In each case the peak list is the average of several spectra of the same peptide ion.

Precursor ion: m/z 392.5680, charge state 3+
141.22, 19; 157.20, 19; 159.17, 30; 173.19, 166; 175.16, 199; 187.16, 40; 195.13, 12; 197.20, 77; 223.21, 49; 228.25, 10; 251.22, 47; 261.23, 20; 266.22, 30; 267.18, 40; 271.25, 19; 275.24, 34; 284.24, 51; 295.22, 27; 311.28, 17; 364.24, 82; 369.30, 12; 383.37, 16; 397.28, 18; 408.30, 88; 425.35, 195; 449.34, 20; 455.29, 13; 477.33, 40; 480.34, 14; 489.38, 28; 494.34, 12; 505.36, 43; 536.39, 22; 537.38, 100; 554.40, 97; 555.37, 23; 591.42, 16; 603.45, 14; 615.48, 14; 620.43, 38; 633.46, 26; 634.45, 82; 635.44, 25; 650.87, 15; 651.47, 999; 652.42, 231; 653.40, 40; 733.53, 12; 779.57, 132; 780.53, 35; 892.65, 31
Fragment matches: 175.16 y1, 425.35 y3, 554.40 y4, 651.47 y5, 779.57 y6, 892.65 y7, 197.20 b2, 284.24 b3, 408.30 y3-NH3, 536.39 y4-H2O, 537.38 y4-NH3, 633.46 y5-H2O, 634.45 y5-NH3, 266.22 b3-H2O, 555.37 y4 13C, 635.44 y5-NH3 13C, 652.42 y5 13C, 780.53 y6 13C
Sequences that fit:
- PVSLKPEHIR 99%
Modifications: none; Elemental formula: C53H90N16O14

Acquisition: Material from Zea mays was analysed. Peptides were fragmented with HCD. Expect fragment mass errors of up to 0.5 m/z.